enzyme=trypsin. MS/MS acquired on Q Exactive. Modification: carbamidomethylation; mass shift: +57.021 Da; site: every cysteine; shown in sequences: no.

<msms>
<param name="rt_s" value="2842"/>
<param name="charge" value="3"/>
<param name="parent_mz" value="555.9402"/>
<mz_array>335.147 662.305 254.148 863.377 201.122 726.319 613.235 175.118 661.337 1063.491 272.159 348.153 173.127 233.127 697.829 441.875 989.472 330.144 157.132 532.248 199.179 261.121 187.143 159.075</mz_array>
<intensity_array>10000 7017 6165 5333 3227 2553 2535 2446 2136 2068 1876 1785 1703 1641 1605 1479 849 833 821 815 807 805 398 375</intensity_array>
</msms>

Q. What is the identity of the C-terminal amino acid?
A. R, arginine.

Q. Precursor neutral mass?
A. By the relation M = (m/z − 1.00728) × 3, M is 1664.799 Da.

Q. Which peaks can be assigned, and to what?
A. y1 +R (175.118), y2 +C (335.147), y4 +YD (613.235), y5 +I (726.319), y6 +H (863.377), y8 +SI (1063.491), y8++ (532.248), y10++ +PY (662.305), y11++ +A (697.829), b2 +AS (159.075), b3 +L (272.159), b3-H2O (254.148), internal-SL-CO (173.127), internal-SL (201.122), internal-PY-CO (233.127), internal-PY (261.121), internal-PYS-H2O (330.144), internal-PYS (348.153)

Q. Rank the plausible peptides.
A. ASLAPYSIHIYDCR - 99%

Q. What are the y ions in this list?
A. y1, y2, y4, y5, y6, y8, y10 and y11.